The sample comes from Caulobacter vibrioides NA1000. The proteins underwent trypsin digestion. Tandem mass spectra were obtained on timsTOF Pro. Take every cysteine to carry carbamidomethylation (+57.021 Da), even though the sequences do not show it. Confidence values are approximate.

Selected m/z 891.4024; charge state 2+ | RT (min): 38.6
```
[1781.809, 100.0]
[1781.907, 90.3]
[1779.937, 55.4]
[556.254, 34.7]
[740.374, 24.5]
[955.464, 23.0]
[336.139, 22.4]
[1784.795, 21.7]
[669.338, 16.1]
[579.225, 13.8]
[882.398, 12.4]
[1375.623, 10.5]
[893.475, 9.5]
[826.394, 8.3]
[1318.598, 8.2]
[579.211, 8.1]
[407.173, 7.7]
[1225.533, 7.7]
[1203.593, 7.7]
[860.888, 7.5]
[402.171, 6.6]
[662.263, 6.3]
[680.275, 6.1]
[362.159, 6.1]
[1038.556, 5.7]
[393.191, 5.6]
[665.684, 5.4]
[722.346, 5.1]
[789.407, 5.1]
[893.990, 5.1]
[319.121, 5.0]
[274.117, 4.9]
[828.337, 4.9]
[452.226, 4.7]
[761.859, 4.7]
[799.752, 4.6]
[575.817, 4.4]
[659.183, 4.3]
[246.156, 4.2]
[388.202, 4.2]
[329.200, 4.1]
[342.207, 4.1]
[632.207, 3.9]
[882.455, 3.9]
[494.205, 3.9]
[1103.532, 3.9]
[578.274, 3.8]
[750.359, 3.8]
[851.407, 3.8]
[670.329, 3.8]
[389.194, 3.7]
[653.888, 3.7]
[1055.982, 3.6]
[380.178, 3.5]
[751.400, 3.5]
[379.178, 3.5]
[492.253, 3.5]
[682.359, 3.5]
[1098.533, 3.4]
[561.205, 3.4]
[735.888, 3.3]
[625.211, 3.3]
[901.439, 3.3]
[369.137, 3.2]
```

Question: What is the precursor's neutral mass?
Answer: The expression (m/z − 1.00728) × 2 evaluates to 1780.790 Da.

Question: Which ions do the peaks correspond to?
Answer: {"246.156": "y2 +AR", "393.191": "y3 +M[Oxidation]", "556.254": "y4 +Y", "669.338": "y5 +I", "740.374": "y6 +A", "955.464": "y8 +NT", "1203.593": "y10 +TF", "1318.598": "y11 +D", "1375.623": "y12 +G", "336.139": "b3 +MGF", "407.173": "b4 +A", "579.225": "b6 +GD", "680.275": "b7 +T", "492.253": "y4-CH4SO", "561.205": "b6-H2O", "662.263": "b7-H2O", "379.178": "a4", "882.398": "precursor-H2O^2"}

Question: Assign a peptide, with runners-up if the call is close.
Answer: MGFAGDTFNTAIYM[Oxidation]AR
Confidence in the match: confident
Runners-up: none

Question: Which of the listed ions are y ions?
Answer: y2, y3, y4, y5, y6, y8, y10, y11 and y12.

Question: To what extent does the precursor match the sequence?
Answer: A theoretical m/z of 891.4029 puts the error at -0.6 ppm.

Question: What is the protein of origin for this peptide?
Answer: 2-dehydro-3-deoxygluconokinase (CCNA_01110, A0A0H3C5K3), residues 28 to 43.

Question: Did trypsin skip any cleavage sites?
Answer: No site was missed.